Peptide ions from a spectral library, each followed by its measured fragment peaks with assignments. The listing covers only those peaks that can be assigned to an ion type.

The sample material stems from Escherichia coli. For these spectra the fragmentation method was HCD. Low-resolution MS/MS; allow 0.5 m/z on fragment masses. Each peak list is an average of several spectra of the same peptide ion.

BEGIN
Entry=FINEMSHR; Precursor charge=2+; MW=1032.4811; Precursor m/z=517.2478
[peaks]
158.04|2.8 = y1-NH3
175.15|19.0 = y1
233.15|58.6 = a2
261.18|14.2 = b2
312.22|4.3 = y2
357.17|2.6 = b3-H2O
375.24|5.2 = b3
387.19|9.1 = y6^2
399.20|9.8 = y3
443.85|3.3 = y7^2
530.24|18.6 = y4
531.32|2.3 = y4 isotope
659.26|17.3 = y5
660.24|2.3 = y5 isotope
705.35|2.2 = b6-NH3
755.34|3.3 = y6-H2O
756.28|11.4 = y6-NH3
757.38|2.3 = y6-NH3 isotope
773.33|100.0 = y6
774.43|15.4 = y6 isotope
886.53|12.7 = y7
887.55|2.1 = y7 isotope
END
Match probability: 0.99

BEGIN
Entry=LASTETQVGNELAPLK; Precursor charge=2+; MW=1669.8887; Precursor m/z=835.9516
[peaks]
339.37|10.7 = y3-H2O
357.30|100.0 = y3
358.28|15.2 = y3 isotope
410.29|12.3 = y4-H2O
428.38|38.3 = y4
541.40|14.1 = y5
585.33|51.3 = b6-H2O or y11^2
670.53|11.5 = y6
700.42|18.6 = y13^2
784.53|10.0 = y7
813.47|12.1 = b8-NH3
841.55|67.4 = y8
842.54|24.6 = y8 isotope
940.59|45.1 = y9
941.58|20.9 = y9 isotope
1051.66|16.3 = y10-NH3
1068.60|24.3 = y10
1169.71|57.3 = y11
1170.73|16.6 = y11 isotope
1298.77|27.0 = y12
END
Match probability: 0.99